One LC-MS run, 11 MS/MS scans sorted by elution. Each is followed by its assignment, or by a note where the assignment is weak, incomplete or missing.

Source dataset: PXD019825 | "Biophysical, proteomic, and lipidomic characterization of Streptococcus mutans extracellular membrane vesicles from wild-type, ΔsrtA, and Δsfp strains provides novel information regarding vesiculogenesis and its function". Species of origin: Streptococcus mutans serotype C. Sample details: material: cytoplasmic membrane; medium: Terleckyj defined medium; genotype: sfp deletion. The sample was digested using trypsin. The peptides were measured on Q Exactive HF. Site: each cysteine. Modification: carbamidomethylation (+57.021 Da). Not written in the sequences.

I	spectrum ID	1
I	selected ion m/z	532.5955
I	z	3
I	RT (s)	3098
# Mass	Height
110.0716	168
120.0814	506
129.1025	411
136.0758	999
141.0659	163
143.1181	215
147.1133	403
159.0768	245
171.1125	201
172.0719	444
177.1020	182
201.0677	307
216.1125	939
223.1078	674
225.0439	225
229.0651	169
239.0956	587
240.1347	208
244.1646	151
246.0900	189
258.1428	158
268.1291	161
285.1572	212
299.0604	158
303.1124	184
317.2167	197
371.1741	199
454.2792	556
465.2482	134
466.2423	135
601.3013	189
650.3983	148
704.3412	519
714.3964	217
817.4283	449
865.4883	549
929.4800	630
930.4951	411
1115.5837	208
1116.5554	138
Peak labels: 147.11 y1; 317.22 y3; 454.28 y4; 601.30 y5; 714.40 y6; 929.48 y8; 465.25 y8 2+; 246.09 b2; 303.11 b3; 129.10 y1-H2O; 650.40 y6-CH4SO; 865.49 y8-CH4SO; 1115.58 y10-CH4SO; 229.07 b2-NH3; 240.13 int. GLS-H2O; 258.14 int. GLS; 285.16 int. NGL; 110.07 Imm-H; 136.08 Imm-Y
Proposed peptides: {"MNGLSYSQLM(+15.99)HGLK as its M+1 isotope": 0.90}
Elemental formula: C68H111N19O21S2

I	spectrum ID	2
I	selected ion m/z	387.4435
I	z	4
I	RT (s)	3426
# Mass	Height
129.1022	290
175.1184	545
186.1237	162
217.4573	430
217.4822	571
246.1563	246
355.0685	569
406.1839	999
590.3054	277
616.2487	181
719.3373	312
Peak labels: 175.12 y1; 246.16 y2; 406.18 y3; 590.31 y5; 719.34 y6; 186.12 b2; 616.25 b6
Proposed peptides: {"GKDDAELVEALCAR": 0.99}
Elemental formula: C63H107N19O24S

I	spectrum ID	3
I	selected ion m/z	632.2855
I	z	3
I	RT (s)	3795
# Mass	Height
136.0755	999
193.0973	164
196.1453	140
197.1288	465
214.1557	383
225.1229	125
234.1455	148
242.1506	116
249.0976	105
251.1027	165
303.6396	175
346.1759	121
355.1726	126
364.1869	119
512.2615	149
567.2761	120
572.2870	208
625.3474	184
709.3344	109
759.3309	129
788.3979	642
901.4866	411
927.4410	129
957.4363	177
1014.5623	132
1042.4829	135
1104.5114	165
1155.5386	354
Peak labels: 234.15 y2; 759.33 y6; 242.15 b2; 364.19 b6 2+; 567.28 y5-CH4SO; 957.44 y8-CH4SO; 225.12 b2-NH3; 572.29 b5-H2O; 709.33 b6-H2O; 355.17 b6-H2O 2+; 214.16 a2; 136.08 Imm-Y
Proposed peptides: {"QLGYQHFFDQSYM(+15.99)SK": 0.90}
Elemental formula: C86H119N21O26S

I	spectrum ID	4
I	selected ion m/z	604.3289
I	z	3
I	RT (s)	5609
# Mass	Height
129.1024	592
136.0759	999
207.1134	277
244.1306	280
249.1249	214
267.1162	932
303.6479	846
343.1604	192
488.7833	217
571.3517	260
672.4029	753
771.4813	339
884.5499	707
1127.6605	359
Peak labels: 571.35 y5; 672.40 y6; 771.48 y7; 884.55 y8; 1127.66 y10; 267.12 a2; 136.08 Imm-Y
Proposed peptides: {"MYEFLDKLVTVSLPR": 0.90}
Elemental formula: C84H135N19O23S

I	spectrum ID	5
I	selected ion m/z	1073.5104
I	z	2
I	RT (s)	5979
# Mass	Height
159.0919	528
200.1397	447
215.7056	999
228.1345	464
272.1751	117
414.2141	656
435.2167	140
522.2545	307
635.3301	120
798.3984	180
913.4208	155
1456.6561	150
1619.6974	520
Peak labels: 435.22 y5; 522.25 y6; 635.33 y7; 798.40 y8; 913.42 y9; 1456.66 y14; 1619.70 y15; 228.13 b2; 414.21 b3; 200.14 a2; 159.09 Imm-W
Proposed peptides: {"NIWIYNDNSLDYLSSGSGK": 0.99}
Elemental formula: C95H140N24O33

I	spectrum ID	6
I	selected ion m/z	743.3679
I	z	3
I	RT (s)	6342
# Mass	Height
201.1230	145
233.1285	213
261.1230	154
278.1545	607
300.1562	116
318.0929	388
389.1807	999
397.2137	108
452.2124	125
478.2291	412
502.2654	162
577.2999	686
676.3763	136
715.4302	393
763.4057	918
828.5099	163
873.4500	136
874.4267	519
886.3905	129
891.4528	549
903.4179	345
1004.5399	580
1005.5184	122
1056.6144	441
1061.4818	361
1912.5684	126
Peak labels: 278.15 y2; 478.23 y4; 577.30 y5; 676.38 y6; 763.41 y7; 891.45 y8; 1004.54 y9; 1061.48 b10; 261.12 y2-NH3; 389.18 y3-H2O; 873.45 y8-H2O; 874.43 y8-NH3; 201.12 int. IS; 300.16 int. VAE; 502.27 int. PYQI
Proposed peptides: {"SAPYQISENAYLQSVVAEMK": 0.90}
Elemental formula: C98H154N24O33S

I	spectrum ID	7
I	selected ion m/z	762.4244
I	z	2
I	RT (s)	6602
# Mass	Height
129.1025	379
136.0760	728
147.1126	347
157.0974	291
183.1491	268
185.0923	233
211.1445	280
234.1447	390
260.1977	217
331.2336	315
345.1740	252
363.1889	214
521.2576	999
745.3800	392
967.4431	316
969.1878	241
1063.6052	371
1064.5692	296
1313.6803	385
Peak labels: 147.11 y1; 260.20 y2; 331.23 y3; 1063.61 y9; 211.14 b2; 967.44 b8; 129.10 y1-H2O; 183.15 a2; 157.10 int. PS-CO; 185.09 int. PS; 136.08 Imm-Y
Proposed peptides: {"LPSYYDDLLIAIK": 0.99}
Elemental formula: C73H114N14O21

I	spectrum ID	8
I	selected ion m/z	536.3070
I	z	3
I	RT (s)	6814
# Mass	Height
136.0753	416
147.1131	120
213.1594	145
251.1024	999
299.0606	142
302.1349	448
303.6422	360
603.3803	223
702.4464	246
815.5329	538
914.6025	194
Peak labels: 147.11 y1; 603.38 y6; 702.45 y7; 815.53 y8; 914.60 y9; 251.10 a2; 213.16 int. VL; 302.13 int. SDV; 136.08 Imm-Y
Proposed peptides: {"DYSDVLVLVASIGKK": 0.90}
Elemental formula: C73H123N17O23

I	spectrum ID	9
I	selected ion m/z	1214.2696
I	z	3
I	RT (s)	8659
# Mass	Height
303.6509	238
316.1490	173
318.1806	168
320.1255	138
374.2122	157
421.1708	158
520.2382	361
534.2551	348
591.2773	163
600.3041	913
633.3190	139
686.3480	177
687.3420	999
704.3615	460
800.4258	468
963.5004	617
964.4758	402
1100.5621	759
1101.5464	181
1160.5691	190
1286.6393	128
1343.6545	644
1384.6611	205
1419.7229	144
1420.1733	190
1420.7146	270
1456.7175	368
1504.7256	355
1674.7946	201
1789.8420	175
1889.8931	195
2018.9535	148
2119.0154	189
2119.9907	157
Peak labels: 374.21 y3; 600.30 y5; 687.34 y6; 800.43 y7; 963.50 y8; 1100.56 y9; 1286.64 y11; 1343.65 y12; 1456.72 y13; 1674.79 y15; 1889.89 y17; 2119.02 y19; 1504.73 y28 2+; 316.15 b3; 520.24 b5; 633.32 b6; 704.36 b7; 686.35 b7-H2O; 318.18 int. FGI; 421.17 int. TDFG
Proposed peptides: {"VTDFGIAVAFAETSLTQTNSMLGSVHYLSPEQAR": 0.90}
Elemental formula: C160H250N42O53S

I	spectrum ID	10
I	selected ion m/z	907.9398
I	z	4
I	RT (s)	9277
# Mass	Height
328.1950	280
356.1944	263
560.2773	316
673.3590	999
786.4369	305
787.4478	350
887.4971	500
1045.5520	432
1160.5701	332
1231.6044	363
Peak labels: 560.28 y5; 673.36 y6; 786.44 y7; 887.50 y8; 1045.55 y10; 1160.57 y11; 1231.60 y12; 356.19 b4; 328.20 a4
Proposed peptides: {"GANIYMDFPSVGATQNLMMAATLADGTTIIENAAR": 0.60, "another sequence or form": 0.40}

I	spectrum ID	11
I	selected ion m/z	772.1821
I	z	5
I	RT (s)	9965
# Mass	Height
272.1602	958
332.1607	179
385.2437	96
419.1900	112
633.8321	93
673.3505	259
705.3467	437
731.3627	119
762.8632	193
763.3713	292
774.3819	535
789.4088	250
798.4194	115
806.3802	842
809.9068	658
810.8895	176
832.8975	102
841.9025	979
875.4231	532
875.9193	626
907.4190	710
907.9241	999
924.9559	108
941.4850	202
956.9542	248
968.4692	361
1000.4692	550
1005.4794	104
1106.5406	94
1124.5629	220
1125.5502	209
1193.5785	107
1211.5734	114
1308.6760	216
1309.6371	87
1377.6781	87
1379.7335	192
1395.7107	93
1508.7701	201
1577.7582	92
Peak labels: 1005.48 y8; 705.35 y11 2+; 762.86 y12 2+; 806.38 y13 2+; 841.90 y14 2+; 907.42 y15 2+; 956.95 y16 2+; 1000.47 y17 2+; 272.16 b3; 385.24 b4; 633.83 b13 2+; 1379.73 b14; 798.42 b16 2+; 941.49 y8-CH4SO; 673.35 y11-CH4SO 2+; 774.38 y13-CH4SO 2+; 832.90 y14-H2O 2+; 875.42 y15-CH4SO 2+; 924.96 y16-CH4SO 2+; 968.47 y17-CH4SO 2+; 789.41 b16-H2O 2+; 763.37 y12 2+ iso1; 875.92 y15-CH4SO 2+ iso1; 907.92 y15 2+ iso1
Proposed peptides: {"TVALSGLDTLSHALESYVSVMASDFTRPWSM(+15.99)EAIR": 0.90}
Elemental formula: C169H266N44O55S2